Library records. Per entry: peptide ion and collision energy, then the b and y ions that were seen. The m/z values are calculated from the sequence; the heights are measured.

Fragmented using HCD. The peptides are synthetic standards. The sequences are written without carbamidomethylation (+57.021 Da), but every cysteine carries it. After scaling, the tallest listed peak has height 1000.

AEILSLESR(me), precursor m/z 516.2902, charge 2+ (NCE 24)
(831.493, 310) [y7]
(756.414, 30) [b7]
(718.409, 610) [y6]
(627.371, 40) [b6]
(605.325, 1000) [y5]
(518.293, 410) [y4]
(514.287, 110) [b5]
(480.772, 10) [y8++]
(427.255, 130) [b4]
(416.250, 140) [y7++]
(405.209, 240) [y3]
(359.708, 30) [y6++]
(314.171, 590) [b3]
(276.167, 90) [y2]
(201.087, 420) [b2]
(189.135, 50) [y1]

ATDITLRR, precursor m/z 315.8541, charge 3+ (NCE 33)
(545.352, 110) [y4]
(444.304, 60) [y3]
(437.759, 140) [y7++]
(387.235, 270) [y6++]
(386.222, 40) [b7++]
(329.722, 450) [y5++]
(273.180, 140) [y4++]
(222.656, 30) [y3++]
(175.119, 1000) [y1]
(173.092, 80) [b2]

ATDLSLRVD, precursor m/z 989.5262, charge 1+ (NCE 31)
(856.489, 270) [b8]
(817.441, 60) [y7]
(757.420, 400) [b7]
(702.414, 1000) [y6]
(601.319, 30) [b6]
(589.330, 60) [y5]
(502.298, 50) [y4]
(488.235, 100) [b5]
(401.203, 50) [b4]
(389.214, 50) [y3]
(288.119, 120) [b3]

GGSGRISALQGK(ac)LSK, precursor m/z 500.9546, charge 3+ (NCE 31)
(927.501, 30) [b10]
(886.536, 30) [y8]
(815.499, 90) [y7]
(799.442, 380) [b9]
(722.418, 20) [y14++]
(702.414, 570) [y6]
(693.907, 310) [y13++]
(686.358, 1000) [b8]
(650.391, 110) [y12++]
(615.321, 110) [b7]
(574.356, 940) [y5]
(528.289, 60) [b6]
(517.334, 80) [y4]
(415.205, 60) [b5]
(408.253, 30) [y7++]
(400.225, 50) [b9++]
(351.711, 50) [y6++]
(347.229, 190) [y3]
(343.683, 70) [b8++]
(287.682, 20) [y5++]
(234.145, 200) [y2]
(202.082, 20) [b3]
(147.113, 70) [y1]
(115.050, 60) [b2]

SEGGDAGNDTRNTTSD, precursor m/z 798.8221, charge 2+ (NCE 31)
(1380.562, 380) [y14]
(1323.541, 140) [y13]
(1275.520, 130) [b13]
(1266.519, 190) [y12]
(1151.492, 530) [y11]
(1080.455, 1000) [y10]
(1060.429, 80) [b11]
(1023.434, 340) [y9]
(909.391, 350) [y8]
(794.364, 560) [y7]
(693.316, 180) [y6]
(690.785, 140) [y14++]
(688.787, 80) [b14++]
(662.274, 110) [y13++]
(638.263, 110) [b13++]
(537.215, 70) [y5]
(517.189, 170) [b6]
(446.152, 310) [b5]
(331.125, 140) [b4]
(322.124, 240) [y3]
(274.103, 280) [b3]
(221.077, 490) [y2]
(217.082, 790) [b2]